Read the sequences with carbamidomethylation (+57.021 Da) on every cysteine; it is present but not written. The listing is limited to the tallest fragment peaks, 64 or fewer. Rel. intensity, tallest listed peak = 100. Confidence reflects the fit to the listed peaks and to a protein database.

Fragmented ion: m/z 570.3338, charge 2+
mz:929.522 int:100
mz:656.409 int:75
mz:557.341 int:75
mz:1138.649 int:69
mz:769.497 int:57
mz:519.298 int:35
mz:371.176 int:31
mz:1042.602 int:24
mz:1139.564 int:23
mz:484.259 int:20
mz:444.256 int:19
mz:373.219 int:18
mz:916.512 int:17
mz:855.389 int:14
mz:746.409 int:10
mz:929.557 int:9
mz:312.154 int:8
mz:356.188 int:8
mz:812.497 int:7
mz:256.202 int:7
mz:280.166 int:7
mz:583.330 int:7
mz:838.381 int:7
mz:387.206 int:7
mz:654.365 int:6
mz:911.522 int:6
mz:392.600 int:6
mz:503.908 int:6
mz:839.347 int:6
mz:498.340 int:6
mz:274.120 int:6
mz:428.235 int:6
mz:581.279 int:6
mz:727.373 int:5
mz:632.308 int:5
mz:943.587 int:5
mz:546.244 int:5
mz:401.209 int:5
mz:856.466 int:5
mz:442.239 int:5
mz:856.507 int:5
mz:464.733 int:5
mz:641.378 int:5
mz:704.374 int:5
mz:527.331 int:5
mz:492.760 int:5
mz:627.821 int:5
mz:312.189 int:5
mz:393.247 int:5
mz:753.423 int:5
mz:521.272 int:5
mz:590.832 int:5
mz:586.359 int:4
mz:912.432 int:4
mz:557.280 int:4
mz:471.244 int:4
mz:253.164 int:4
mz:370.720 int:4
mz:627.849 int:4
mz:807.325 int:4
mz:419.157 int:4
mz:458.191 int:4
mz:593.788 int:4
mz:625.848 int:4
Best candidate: PICLVLAPTR
Confidence: 0.99
Modified residues: only the fixed ones
Elemental formula: C51H90N14O13S
Precursor error: -0.2 ppm
Share of listed intensity explained: 53%
Cleavages seen: 7 of 9
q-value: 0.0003
Precursor neutral mass: 1138.653 Da
Specificity: one end was not made by the enzyme
Peak annotations: y_8 (929.522); y_6 (656.409); y_5 (557.341); y_7 (769.497); b_3 (371.176); y_9 (1042.602); b_4 (484.259); y_4 (444.256); y_3 (373.219); y_3-17 (356.188); b_5 (583.330); int ICL (387.206); y_8-18 (911.522); int IC (274.120)

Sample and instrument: organism=Mus musculus. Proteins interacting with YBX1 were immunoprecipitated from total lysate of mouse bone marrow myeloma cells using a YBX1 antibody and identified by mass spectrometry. The sample: material: bone marrow myeloma cells; treatment: immunoprecipitation with anti-YBX1 antibody; extract: YBX1 immunoprecipitate, in-gel trypsin digest. The sample was digested using trypsin. Measured on Q Exactive HF (CID).